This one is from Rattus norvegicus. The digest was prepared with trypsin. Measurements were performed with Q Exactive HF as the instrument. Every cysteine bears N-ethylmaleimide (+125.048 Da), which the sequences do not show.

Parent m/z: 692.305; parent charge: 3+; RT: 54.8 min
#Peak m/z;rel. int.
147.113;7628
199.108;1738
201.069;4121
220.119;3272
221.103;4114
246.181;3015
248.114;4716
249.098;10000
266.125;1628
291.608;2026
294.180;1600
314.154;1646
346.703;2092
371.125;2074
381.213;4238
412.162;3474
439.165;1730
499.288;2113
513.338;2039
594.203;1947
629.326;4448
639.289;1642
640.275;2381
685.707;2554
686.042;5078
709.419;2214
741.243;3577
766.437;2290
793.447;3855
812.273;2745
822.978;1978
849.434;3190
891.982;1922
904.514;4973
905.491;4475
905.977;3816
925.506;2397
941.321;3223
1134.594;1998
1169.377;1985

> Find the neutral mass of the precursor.
From (m/z − 1.00728) × 3 we get 2073.893 Da.

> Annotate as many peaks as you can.
y1 at 147.113, y3 at 381.213, y6^2 at 346.703, y7 at 793.447, y9 at 1134.594, b4 at 594.203, b5 at 741.243, b5^2 at 371.125, b6 at 812.273, b7 at 941.321, b8 at 1169.377

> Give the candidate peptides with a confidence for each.
HNNCM[Oxidation]AECLTPTIYAK
Confidence: 99%

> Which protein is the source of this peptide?
Creatine kinase S-type, mitochondrial (Ckmt2, P09605), residues 60 to 75; the same sequence is also encoded elsewhere (other genes: 1).

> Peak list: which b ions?
b4, b5, b6, b7 and b8.